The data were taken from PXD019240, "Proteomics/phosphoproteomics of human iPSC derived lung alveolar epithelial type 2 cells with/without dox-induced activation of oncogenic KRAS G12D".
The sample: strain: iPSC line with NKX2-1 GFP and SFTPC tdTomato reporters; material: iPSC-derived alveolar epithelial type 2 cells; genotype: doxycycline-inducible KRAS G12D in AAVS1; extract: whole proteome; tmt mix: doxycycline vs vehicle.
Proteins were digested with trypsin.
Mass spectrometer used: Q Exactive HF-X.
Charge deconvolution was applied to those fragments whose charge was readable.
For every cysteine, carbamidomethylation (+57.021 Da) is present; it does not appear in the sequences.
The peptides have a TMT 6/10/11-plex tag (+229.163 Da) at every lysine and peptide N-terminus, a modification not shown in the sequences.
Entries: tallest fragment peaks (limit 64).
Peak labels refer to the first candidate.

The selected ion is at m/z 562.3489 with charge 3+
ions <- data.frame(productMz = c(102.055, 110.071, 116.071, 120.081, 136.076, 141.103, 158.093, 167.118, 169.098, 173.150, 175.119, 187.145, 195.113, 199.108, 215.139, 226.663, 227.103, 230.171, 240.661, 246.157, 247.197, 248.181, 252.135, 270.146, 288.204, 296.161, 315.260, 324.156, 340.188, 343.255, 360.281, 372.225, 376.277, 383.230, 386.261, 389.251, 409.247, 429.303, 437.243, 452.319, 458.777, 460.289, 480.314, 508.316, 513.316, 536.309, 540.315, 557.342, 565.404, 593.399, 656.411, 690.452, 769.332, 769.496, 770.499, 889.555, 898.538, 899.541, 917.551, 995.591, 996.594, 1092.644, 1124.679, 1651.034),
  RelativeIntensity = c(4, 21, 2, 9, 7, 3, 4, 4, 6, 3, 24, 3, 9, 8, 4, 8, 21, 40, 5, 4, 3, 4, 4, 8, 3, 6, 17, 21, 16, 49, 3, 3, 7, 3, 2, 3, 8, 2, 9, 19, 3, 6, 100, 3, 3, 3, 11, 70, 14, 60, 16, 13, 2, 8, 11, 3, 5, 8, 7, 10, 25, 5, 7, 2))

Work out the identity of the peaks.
[(480.31, "b2"), (557.34, "y5"), (593.40, "b3"), (343.26, "b1"), (230.17, "tag ion"), (175.12, "y1"), (324.16, "internal-PPE"), (110.07, "imm. H"), (227.10, "internal-PE"), (452.32, "a2"), (315.26, "a1"), (656.41, "y6"), (340.19, "internal-PEI"), (565.40, "a3"), (690.45, "b4"), (540.32, "y5-NH3"), (995.59, "y9"), (437.24, "internal-LPPE"), (195.11, "internal-PP"), (769.50, "y7"), (270.15, "internal-PAT"), (199.11, "internal-PE-CO"), (460.29, "y4"), (169.10, "internal-PA"), (1092.64, "y10"), (240.66, "b2(2+)"), (898.54, "y8"), (102.06, "imm. E"), (215.14, "internal-TL"), (158.09, "y1-NH3"), (167.12, "internal-PP-CO"), (252.14, "internal-PAT-H2O"), (389.25, "y3"), (141.10, "internal-PA-CO"), (288.20, "y2"), (536.31, "internal-PPEIV"), (187.15, "internal-TL-CO"), (372.23, "y3-NH3"), (458.78, "b6(2+)"), (383.23, "internal-PATL")]

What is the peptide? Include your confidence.
1. LHLPPEIVPATLR (very strong, 99%)

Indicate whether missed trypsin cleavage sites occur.
No missed sites.

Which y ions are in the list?
y1, y2, y3, y4, y5, y6, y7, y8, y9 and y10.

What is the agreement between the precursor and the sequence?
From the calculated m/z, 562.3486, an error of +0.6 ppm follows.